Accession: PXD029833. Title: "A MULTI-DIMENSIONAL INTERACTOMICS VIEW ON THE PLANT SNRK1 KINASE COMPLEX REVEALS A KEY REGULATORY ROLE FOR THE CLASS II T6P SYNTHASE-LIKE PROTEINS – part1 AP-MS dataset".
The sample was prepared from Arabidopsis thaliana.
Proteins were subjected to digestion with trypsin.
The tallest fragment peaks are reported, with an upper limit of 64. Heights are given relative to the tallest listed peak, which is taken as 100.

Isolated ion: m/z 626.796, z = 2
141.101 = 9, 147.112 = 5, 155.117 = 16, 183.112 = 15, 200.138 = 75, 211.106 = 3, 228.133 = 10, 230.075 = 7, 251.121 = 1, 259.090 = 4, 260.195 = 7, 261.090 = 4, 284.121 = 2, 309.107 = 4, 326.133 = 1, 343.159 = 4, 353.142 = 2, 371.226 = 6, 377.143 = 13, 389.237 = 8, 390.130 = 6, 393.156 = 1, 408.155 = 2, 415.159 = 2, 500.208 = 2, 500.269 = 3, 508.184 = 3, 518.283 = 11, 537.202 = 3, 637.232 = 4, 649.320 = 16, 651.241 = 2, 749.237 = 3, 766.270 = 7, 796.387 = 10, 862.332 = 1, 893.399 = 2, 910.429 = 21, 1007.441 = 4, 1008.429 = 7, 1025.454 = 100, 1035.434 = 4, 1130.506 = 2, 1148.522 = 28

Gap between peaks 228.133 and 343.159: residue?
It works out to 115.026, which fits aspartate (D) (residue mass 115.027).

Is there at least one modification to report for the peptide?
No modification to report.

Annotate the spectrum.
y1	147.112
a2	200.138
b2-NH3	211.106
b2	228.133
int DN	230.075
int EE	259.090
y2	260.195
int ME	261.090
b3-NH3	326.133
b3	343.159
y3-H2O	371.226
int DNF	377.143
y3	389.237
int MEE	390.130
int NFM	393.156
int FME	408.155
y4-H2O	500.269
int DNFM	508.184
y4	518.283
int FMEE	537.202
y5	649.320
y6	796.387
y7-NH3	893.399
y7	910.429
y8-H2O	1007.441
y8-NH3	1008.429
y8	1025.454

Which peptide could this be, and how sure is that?
NIDNFMEELK
Estimated confidence: confident, 99%

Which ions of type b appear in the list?
b2 and b3.